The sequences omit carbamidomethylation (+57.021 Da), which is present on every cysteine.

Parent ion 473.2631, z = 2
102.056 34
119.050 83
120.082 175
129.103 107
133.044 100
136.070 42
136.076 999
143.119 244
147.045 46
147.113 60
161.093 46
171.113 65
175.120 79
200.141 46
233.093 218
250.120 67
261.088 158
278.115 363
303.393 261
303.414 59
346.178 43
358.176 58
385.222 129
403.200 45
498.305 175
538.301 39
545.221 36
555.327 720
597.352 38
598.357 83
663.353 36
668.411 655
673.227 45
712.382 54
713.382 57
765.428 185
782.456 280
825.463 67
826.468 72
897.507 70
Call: YNLGLD[-18.0106]LR (0.90)
Modifications: dehydration on D6
Elemental formula: C43H68N12O12
Error: +3.9 ppm
Explained intensity: 68%
Bond coverage: 6 of 7
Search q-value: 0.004
Taxon: Drosophila melanogaster
Measured neutral mass: 944.512 Da
Residues the ladder does not order: D6-L7
Peak assignments:
102.056 34 n/a
119.050 83 n/a
120.082 175 n/a
129.103 107 n/a
133.044 100 n/a
136.070 42 n/a
136.076 999 imm Y
143.119 244 int. LG-CO
147.045 46 n/a
147.113 60 n/a
161.093 46 n/a
171.113 65 int. LG
175.120 79 y1+
200.141 46 n/a
233.093 218 n/a
250.120 67 a2+
261.088 158 b2-NH3+
278.115 363 b2+
303.393 261 n/a
303.414 59 n/a
346.178 43 n/a
358.176 58 n/a
385.222 129 y3+
403.200 45 n/a
498.305 175 y4+
538.301 39 y5-NH3+
545.221 36 n/a
555.327 720 y5+
597.352 38 n/a
598.357 83 n/a
663.353 36 n/a
668.411 655 y6+
673.227 45 n/a
712.382 54 n/a
713.382 57 n/a
765.428 185 y7-NH3+
782.456 280 y7+
825.463 67 n/a
826.468 72 n/a
897.507 70 n/a

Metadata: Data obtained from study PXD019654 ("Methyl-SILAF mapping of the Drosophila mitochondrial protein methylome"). This sample is of Drosophila melanogaster origin. Proteins were proteolysed with trypsin. Fragmentation technique: HCD.